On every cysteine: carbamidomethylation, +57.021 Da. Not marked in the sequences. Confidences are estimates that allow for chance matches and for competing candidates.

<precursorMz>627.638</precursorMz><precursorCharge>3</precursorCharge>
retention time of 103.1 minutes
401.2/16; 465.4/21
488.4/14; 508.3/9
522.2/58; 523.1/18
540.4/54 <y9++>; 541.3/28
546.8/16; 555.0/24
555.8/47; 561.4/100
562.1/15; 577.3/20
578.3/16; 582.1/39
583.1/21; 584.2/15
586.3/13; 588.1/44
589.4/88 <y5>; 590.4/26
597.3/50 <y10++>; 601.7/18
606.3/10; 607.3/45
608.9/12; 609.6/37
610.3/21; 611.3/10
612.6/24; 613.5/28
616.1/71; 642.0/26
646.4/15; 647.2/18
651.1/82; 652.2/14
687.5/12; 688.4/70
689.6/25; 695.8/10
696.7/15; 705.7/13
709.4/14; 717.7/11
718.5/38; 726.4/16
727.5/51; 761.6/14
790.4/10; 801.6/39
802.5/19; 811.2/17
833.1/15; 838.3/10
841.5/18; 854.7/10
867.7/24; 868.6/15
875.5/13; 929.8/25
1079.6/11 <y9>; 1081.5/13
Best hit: KMQEGDLEM(ox)TLALEEK
Chance of being right: 0.85
Competing matches: none
Modified residues: oxidation on M9
Molecular formula: C78H133N19O30S2
Matched intensity: 12%
Residues whose order the peaks leave open: K1-D6, E8-L11, A12-K16

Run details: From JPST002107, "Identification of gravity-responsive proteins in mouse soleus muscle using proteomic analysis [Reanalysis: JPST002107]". The material is from Mus musculus. Conditions of this sample: strain: C57BL/6J; material: soleus muscle; treatment: hindlimb unloading. The peptides come from proteins digested with trypsin. Analysis was carried out on LTQ Orbitrap Elite. Fragment masses are of low resolution, good to about 0.5 m/z.